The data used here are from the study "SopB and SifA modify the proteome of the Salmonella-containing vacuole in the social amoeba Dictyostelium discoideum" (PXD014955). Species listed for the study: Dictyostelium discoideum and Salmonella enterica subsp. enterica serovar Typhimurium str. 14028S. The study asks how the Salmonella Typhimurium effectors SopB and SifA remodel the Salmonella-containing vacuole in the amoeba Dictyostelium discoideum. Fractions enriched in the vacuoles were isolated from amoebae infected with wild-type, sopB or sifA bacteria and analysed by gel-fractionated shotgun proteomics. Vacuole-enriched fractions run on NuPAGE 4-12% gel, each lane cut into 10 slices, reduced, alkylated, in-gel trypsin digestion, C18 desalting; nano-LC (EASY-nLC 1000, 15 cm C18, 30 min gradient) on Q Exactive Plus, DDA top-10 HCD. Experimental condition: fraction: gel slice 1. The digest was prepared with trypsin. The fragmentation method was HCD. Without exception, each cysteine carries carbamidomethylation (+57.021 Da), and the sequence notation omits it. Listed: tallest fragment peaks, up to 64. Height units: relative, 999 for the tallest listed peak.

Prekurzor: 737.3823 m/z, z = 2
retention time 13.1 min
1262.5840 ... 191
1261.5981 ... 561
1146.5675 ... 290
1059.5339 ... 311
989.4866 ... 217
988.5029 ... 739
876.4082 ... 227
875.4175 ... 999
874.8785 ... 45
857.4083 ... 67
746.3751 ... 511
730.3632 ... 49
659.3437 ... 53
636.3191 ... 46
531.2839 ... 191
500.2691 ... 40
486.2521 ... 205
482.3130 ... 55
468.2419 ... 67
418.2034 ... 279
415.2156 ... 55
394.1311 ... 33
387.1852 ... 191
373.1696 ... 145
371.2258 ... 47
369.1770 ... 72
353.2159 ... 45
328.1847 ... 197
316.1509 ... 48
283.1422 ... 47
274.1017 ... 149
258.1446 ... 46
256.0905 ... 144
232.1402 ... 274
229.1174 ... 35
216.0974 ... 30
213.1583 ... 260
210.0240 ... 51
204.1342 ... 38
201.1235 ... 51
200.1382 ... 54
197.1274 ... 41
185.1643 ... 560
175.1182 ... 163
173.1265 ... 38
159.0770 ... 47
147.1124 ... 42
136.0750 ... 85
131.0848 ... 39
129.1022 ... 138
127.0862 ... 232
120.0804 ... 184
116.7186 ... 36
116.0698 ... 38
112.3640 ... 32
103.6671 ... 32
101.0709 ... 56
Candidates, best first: {"VLDSAIESQIGEGR": 0.99}
Formula: C61H104N18O24
Theoretical neutral mass: 1472.7471 Da
Error: +2.0 ppm
Matched intensity: 73%
Cleavages seen: 11 of 13
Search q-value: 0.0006
Source protein: Small ribosomal subunit protein eS8 (rps8, Q54E24)
Neutral mass: 1472.750 Da
Order taken from the database: V1-L2, G11-E12
Identified fragments:
101.0709  immonium Q
159.0770  int. SA
175.1182  y(1)
185.1643  a(2)
201.1235  int. LD-CO
213.1583  b(2)
216.0974  int. SQ
229.1174  int. LD
232.1402  y(2)
256.0905  int. DSA-H2O
274.1017  int. DSA
316.1509  int. LDS
328.1847  b(3)
387.1852  int. LDSA
415.2156  b(4)
418.2034  y(4)
468.2419  b(5)-H2O
486.2521  b(5)
531.2839  y(5)
659.3437  y(6)
746.3751  y(7)
857.4083  y(8)-H2O
875.4175  y(8)
988.5029  y(9)
1059.5339  y(10)
1146.5675  y(11)
1261.5981  y(12)